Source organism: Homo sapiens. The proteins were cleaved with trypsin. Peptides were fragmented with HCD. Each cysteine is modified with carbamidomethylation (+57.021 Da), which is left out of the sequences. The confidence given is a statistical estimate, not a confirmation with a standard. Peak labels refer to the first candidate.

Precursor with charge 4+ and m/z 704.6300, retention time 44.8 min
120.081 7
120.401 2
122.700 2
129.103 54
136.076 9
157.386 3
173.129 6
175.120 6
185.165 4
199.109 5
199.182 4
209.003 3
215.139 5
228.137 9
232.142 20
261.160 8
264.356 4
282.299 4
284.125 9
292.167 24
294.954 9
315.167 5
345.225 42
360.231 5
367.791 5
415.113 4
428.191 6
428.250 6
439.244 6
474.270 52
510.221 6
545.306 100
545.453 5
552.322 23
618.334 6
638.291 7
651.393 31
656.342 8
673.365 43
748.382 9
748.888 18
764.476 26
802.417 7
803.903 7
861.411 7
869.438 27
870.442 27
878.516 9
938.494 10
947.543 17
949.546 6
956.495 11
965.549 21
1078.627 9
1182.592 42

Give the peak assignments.
175.120: y1 +R, 232.142: y2 +G, 345.225: y3 +L, 474.270: y4 +E, 545.306: y5 +A, 673.365: y6 +Q, 802.417: y7 +E, 956.495: y9 +GP, 1182.592: y11 +PE, 748.382: y14^2 +NAK, 869.438: y16^2 +NQ, 292.167: b2 +YK, 439.244: b3 +F, 552.322: b4 +I, 651.393: b5 +V, 764.476: b6 +L, 878.516: b7 +N, 965.549: b8 +S, 1078.627: b9 +L, 656.342: y6-17, 938.494: y9-18, 803.903: y15-17^2, 947.543: b8-18, 228.137: internal LN, 261.160: internal FI, 284.125: internal PEG, 315.167: internal LNS, 360.231: internal FIV, 428.191: internal NQNA, 510.221: internal PEGPE, 120.081: immonium F, 136.076: immonium Y

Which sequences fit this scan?
  YKFIVLNSLNQNAKPEGPEQAELGR (98%)

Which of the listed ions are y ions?
y1, y2, y3, y4, y5, y6, y7, y9, y11, y14 and y16.

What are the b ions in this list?
b2, b3, b4, b5, b6, b7, b8 and b9.

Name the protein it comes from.
B-cell lymphoma 6 protein (BCL6, P41182), residues 378 to 402.